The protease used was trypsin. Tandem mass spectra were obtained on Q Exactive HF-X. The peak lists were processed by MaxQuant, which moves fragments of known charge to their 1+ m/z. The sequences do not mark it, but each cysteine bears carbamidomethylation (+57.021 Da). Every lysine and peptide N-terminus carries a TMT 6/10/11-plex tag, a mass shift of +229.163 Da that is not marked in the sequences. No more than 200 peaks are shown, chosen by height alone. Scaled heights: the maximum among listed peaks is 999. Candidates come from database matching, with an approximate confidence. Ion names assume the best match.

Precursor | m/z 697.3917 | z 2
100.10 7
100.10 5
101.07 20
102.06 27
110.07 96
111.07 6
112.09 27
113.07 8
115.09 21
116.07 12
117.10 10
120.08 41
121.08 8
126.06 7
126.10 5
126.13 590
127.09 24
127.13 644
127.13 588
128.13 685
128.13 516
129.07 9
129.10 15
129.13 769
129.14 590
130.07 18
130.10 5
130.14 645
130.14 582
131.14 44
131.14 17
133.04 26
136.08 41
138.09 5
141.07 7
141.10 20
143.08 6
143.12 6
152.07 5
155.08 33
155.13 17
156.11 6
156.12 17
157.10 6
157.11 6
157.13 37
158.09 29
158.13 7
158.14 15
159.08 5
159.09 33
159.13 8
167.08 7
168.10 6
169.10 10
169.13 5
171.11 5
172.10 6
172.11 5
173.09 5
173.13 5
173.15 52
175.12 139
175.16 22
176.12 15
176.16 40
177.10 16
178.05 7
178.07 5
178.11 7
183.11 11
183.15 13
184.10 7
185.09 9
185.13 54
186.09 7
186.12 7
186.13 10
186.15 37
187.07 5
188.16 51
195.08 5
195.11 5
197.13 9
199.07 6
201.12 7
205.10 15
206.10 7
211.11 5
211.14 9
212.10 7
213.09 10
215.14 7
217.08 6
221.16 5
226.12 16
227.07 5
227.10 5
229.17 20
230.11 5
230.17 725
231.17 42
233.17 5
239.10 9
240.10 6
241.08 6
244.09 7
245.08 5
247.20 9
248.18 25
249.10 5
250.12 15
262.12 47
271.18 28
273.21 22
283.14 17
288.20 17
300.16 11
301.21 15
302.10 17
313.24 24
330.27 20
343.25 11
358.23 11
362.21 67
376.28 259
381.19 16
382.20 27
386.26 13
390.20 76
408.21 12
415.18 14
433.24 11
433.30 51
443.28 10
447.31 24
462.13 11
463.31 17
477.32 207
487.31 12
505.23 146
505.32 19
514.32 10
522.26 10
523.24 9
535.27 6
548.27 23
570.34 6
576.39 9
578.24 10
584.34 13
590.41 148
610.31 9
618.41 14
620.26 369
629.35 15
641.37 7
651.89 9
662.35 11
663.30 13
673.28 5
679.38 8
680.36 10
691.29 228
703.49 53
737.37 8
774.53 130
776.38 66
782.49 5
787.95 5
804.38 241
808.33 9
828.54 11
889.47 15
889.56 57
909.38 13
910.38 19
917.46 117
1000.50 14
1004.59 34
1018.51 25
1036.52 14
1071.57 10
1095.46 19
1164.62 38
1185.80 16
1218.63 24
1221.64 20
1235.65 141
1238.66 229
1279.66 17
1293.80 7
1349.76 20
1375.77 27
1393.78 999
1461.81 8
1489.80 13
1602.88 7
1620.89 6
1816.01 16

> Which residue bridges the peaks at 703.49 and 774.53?
That is a gap of 71.04, so it matches alanine (A) (residue mass 71.04).

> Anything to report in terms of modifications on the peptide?
No, none to report.

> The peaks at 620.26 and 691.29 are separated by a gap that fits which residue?
The difference is 71.03, which corresponds to alanine (A), residue mass 71.04.

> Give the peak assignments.
376.28 = y1 +K, 477.32 = y2 +T, 590.41 = y3 +I, 703.49 = y4 +I, 774.53 = y5 +A, 889.56 = y6 +D, 1004.59 = y7 +D, 390.20 = b1 +C, 505.23 = b2 +D, 620.26 = b3 +D, 691.29 = b4 +A, 804.38 = b5 +I, 917.46 = b6 +I, 1018.51 = b7 +T, 673.28 = b4-H2O, 1000.50 = b7-H2O, 362.21 = a1, 663.30 = a4, 776.38 = a5, 889.47 = a6, 1393.78 = parent, 300.16 = int(DAI), 302.10 = int(DDA), 415.18 = int(DDAI), 133.04 = Imm-C(cam), 230.17 = cleaved tag, 126.13 = reporter ion, 127.13 = reporter ion, 127.13 = reporter ion, 128.13 = reporter ion, 128.13 = reporter ion, 129.13 = reporter ion, 129.14 = reporter ion, 130.14 = reporter ion, 130.14 = reporter ion, 131.14 = reporter ion, 131.14 = reporter ion, 231.17 = cleaved tag iso1

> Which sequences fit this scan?
CDDAIITK [near certain]

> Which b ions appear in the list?
b1, b2, b3, b4, b5, b6 and b7.